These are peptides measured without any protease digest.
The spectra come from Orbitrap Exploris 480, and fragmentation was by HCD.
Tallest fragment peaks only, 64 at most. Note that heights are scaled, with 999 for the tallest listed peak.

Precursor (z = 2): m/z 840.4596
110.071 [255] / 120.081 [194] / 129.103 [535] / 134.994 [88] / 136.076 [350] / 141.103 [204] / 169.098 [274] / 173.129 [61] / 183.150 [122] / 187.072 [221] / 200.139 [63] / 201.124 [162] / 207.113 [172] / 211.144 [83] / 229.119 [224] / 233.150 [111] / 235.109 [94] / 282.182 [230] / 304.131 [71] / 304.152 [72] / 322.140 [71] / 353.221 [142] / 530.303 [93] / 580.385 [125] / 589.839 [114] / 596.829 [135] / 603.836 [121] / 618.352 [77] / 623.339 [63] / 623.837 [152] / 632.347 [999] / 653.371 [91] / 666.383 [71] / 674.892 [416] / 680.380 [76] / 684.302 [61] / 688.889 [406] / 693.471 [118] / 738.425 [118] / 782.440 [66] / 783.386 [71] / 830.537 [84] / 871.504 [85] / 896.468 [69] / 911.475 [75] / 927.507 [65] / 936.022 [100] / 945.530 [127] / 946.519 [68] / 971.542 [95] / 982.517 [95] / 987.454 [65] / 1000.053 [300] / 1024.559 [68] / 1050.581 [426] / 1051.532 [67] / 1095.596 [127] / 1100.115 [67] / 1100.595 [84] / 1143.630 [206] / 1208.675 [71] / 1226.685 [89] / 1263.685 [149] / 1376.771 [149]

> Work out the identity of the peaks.
304.152 -> y3 +VEG, 987.454 -> y9, 169.098 -> b2 +AP, 282.182 -> b3 +L, 353.221 -> b4 +A, 580.385 -> b6 +KV, 693.471 -> b7 +I, 530.303 -> b10++ +HDN, 603.836 -> b11++ +F, 1263.685 -> b12 +G, 632.347 -> b12++, 1376.771 -> b13 +I, 688.889 -> b13++, 738.425 -> b14++ +V, 187.072 -> y2-H2O, 623.339 -> b12-H2O++, 623.837 -> b12-NH3++, 680.380 -> b13-NH3++, 141.103 -> a2, 183.150 -> int PL-CO, 200.139 -> int AK, 201.124 -> int VE-CO, 211.144 -> int PL, 229.119 -> int VE, 110.071 -> imm. H, 120.081 -> imm. F

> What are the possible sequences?
APLAKVIHDNFGIVEG
Confidence: confident

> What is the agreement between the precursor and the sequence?
Theoretical m/z 840.4594; mass error +0.2 ppm.